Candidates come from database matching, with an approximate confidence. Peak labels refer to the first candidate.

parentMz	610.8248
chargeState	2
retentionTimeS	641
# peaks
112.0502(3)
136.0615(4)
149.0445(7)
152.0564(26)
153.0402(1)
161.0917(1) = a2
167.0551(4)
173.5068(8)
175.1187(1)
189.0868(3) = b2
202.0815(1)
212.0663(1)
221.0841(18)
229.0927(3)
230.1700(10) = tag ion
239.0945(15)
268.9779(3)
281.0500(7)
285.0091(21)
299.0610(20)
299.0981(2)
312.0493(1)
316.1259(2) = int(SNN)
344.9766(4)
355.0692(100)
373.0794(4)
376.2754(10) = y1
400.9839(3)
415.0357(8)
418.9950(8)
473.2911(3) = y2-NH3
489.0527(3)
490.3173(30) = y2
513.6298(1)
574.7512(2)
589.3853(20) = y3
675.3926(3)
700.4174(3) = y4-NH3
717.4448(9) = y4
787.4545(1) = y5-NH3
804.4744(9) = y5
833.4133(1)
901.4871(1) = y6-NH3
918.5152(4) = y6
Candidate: TSNNSQVNK(tmt)
Match probability: 0.99
Modifications: a TMT 6/10/11-plex tag on K9; Molecular formula: C46[13C]4H86N15[15N]O19; Mass error: -0.8 ppm; Explained intensity: 27%; Backbone bonds with an ion: 7 of 8; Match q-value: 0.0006; From protein: Serine incorporator 1 (SERINC1, Q9NRX5); Residues: 335-343; Precursor neutral mass: 1219.635 Da

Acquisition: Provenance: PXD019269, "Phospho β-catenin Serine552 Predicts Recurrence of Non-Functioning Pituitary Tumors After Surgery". Species sampled: Homo sapiens. Phosphoproteomic comparison of non-functioning pituitary neuroendocrine tumours grouped as non-invasive/non-recurrent, invasive and recurrent, aiming to find phosphorylation markers of recurrence after surgery. Tumour lysates were pooled per subgroup, TMT 4-plex labelled, combined, fractionated into 12 fractions and each fraction run in duplicate. The sample: material: pituitary tumour tissue; clinical group: non-functioning pituitary tumour; extract: TiO2 phosphopeptide enrichment; tmt channels: non-invasive/non-recurrent (126), invasive (127, 129), recurrent (130); fraction: bRPLC fraction 4. Proteins were cut into peptides with trypsin. Note that the data were acquired on LTQ Orbitrap with HCD fragmentation.